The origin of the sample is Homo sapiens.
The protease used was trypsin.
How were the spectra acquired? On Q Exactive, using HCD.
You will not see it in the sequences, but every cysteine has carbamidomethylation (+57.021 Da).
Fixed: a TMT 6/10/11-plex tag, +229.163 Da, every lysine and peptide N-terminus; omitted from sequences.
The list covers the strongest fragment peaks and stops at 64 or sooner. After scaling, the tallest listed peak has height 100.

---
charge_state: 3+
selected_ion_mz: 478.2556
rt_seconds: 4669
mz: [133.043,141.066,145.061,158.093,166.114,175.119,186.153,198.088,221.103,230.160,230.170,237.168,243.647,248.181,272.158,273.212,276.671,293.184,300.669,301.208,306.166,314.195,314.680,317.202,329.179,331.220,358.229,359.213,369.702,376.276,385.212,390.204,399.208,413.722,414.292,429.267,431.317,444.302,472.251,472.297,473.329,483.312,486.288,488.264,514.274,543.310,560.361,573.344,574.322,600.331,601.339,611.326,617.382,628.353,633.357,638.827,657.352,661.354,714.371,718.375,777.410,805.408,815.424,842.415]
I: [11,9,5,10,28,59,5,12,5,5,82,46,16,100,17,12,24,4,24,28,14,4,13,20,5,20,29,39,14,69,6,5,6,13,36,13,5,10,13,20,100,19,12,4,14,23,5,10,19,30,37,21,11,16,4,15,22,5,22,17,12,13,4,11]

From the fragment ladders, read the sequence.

Taking the precursor at m/z 478.2556 with its charge of 3+, we get a neutral mass of 1431.745 Da.

From the C-terminus, the y series, with water plus one proton (19.018) as its origin:
y1 175.119: +156.101 = R
y2 331.220: +156.101 = R
y? 628.353: +297.133 = an open gap
Step from the final y ion to the whole peptide (MH+): 804.40 = an open gap

Reading the b ions from the N-terminus, with a proton (1.007) as the start:
b1 301.208: +300.201 = A with the terminal +229.16
b2 414.292: +113.084 = L/I
b3 574.322: +160.030 = C(+57.02)
b4 661.354: +87.032 = S
b5 718.375: +57.021 = G
b6 805.408: +87.033 = S

Together the steps give ALCSGS{297.133}RR, with each open stretch written as its mass. Any L could be I.

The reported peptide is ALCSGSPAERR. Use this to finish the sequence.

PAE weighs 297.132, for the gap of 297.133.
Whole peptide: calculated 1431.746 Da, measured 1431.745.

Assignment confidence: high
Identified fragments:
230.170 tag ion
175.119 y1
414.292 b2
166.114 y2++
301.208 b1
611.326 y5-NH3
331.220 y2
574.322 b3
718.375 b5
628.353 y5
306.166 y5-NH3++
514.274 y4-NH3
314.680 y5++
472.251 precursor-H2O+++
805.408 b6
777.410 a6
273.212 a1
133.043 imm. C(cam)
842.415 y8-NH3
158.093 y1-NH3
661.354 b4
314.195 y2-NH3
633.357 a4
Probable co-eluting peptide: QAGGGGGTGSPK [z=3] - y1 376.276, b2 429.267, y2 473.329, b3 486.288, b4 543.310, y3 560.361, b5 600.331, y4 617.382, b6 657.352, b7 714.371, b8 815.424